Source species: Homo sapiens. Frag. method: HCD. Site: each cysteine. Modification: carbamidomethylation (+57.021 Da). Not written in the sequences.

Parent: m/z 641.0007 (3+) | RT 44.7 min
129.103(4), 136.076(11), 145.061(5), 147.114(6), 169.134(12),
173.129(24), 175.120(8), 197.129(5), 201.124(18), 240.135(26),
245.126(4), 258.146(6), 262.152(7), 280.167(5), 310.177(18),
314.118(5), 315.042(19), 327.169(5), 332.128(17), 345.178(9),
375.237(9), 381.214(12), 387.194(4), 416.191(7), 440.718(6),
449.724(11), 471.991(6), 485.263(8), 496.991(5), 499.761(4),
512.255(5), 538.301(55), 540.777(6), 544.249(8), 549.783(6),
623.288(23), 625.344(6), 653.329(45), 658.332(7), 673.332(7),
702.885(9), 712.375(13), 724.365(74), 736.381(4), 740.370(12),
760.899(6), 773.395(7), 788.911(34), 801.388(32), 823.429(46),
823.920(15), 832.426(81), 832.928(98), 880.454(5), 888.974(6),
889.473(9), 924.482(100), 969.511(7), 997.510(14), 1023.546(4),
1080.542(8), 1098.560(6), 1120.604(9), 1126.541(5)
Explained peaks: 175.12 is y1, 262.15 is y2, 375.24 is y3, 538.30 is y4, 653.33 is y5, 327.17 is y5++, 724.37 is y6, 823.43 is y7, 924.48 is y8, 1023.55 is y9, 1120.60 is y10, 702.89 is y12++, 788.91 is y14++, 832.43 is y15++, 888.97 is y16++, 145.06 is b2, 258.15 is b3, 345.18 is b4, 673.33 is b7, 801.39 is b8, 449.72 is b9++, 997.51 is b10, 1098.56 is b11, 549.78 is b11++, 245.13 is y2-NH3, 823.92 is y15-NH3++, 880.45 is y16-NH3++, 240.14 is b3-H2O, 440.72 is b9-H2O++, 1080.54 is b11-H2O, 540.78 is b11-H2O++, 773.40 is a8, 969.51 is a10, 169.13 is int. PV-CO, 173.13 is int. SI-CO, 197.13 is int. PV, 201.12 is int. SI, 416.19 is int. SGDR, 136.08 is imm. Y, 832.93 is y15++ M+1, 889.47 is y16++ M+1
Possible identities:
#1 GSISGDRQPVTVADYISR [confident, 99%]
Chemical formula: C81H133N25O29
Backbone bonds with an ion: 15 of 17
Protein match: RNA-binding protein FXR2 (FXR2, P51116)
Residues: 600-617
Protein's organism: Homo sapiens
Observed mass: 1919.980 Da
Order taken from the database: G1-S2, G5-D6